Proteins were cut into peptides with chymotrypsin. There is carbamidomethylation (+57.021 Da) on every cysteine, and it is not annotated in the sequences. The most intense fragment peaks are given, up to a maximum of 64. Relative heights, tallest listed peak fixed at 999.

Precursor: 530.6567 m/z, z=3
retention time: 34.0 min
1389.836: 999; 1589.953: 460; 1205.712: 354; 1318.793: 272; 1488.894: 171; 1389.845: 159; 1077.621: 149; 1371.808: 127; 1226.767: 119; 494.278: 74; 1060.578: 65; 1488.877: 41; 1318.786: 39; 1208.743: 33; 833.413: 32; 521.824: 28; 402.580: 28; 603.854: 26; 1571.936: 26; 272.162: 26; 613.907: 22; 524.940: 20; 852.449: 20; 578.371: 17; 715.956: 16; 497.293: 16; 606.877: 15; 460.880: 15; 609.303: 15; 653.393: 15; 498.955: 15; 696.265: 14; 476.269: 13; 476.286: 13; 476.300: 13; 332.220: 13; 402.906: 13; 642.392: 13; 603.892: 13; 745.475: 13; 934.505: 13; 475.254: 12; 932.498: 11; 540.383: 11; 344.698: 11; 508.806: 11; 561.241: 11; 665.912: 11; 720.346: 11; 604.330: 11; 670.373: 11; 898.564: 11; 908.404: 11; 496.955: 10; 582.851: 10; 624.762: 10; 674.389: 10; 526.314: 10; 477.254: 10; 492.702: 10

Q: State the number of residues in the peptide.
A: Number of residues: 13.

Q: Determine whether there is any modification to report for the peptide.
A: No modifications to list.

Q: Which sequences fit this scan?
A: {"TVAIKKVLQDRRY": 0.99}

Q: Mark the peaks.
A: 494.278 -> y3 +RRY, 609.303 -> y4 +D, 1077.621 -> y8, 1205.712 -> y9 +K, 1318.793 -> y10 +I, 1389.836 -> y11 +A, 1488.894 -> y12 +V, 272.162 -> b3 +TVA, 476.269 -> y3-H2O, 477.254 -> y3-NH3, 720.346 -> y5-NH3, 833.413 -> y6-NH3, 932.498 -> y7-NH3, 1060.578 -> y8-NH3, 1371.808 -> y11-H2O, 1589.953 -> precursor

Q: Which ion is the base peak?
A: m/z 1389.836 corresponds to y11, i.e. the last 11 residues (AIKKVLQDRRY), charge 1+.

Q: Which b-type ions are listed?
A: b3.

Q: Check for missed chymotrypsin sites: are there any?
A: 1 missed, following L8.

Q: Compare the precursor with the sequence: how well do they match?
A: The calculated m/z comes out at 530.6544, for an error of +4.4 ppm.